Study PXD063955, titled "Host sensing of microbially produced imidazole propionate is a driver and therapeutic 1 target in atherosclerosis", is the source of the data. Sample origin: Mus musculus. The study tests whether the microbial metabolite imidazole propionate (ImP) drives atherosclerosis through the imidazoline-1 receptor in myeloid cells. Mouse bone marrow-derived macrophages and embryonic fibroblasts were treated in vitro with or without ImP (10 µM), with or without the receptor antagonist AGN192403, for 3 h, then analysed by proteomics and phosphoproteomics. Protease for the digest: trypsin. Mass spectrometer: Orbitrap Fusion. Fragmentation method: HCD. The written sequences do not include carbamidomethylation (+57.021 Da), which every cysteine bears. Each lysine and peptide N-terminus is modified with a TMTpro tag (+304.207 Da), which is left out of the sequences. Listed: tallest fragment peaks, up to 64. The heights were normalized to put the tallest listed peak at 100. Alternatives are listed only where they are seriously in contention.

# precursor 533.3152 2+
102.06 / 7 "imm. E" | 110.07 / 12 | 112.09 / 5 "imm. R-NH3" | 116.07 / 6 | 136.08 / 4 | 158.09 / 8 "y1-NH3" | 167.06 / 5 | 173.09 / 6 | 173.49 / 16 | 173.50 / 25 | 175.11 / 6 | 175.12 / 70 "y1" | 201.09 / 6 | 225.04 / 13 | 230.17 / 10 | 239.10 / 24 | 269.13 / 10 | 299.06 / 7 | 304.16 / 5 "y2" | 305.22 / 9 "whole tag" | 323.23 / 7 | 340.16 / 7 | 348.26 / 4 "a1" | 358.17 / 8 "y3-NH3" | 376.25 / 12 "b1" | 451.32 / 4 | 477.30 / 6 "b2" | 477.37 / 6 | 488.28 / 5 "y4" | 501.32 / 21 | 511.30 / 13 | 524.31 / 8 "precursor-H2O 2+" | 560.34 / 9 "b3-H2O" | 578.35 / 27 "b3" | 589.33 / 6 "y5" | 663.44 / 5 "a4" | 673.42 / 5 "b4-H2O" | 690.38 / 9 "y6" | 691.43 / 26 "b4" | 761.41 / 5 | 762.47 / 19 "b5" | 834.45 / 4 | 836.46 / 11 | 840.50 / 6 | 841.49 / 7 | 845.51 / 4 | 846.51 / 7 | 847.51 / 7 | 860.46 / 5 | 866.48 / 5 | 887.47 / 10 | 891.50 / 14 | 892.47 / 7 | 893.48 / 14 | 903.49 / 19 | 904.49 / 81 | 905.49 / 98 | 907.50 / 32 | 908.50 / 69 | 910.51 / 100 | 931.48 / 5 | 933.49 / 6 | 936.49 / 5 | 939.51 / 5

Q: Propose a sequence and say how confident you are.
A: ATTLAER (99%)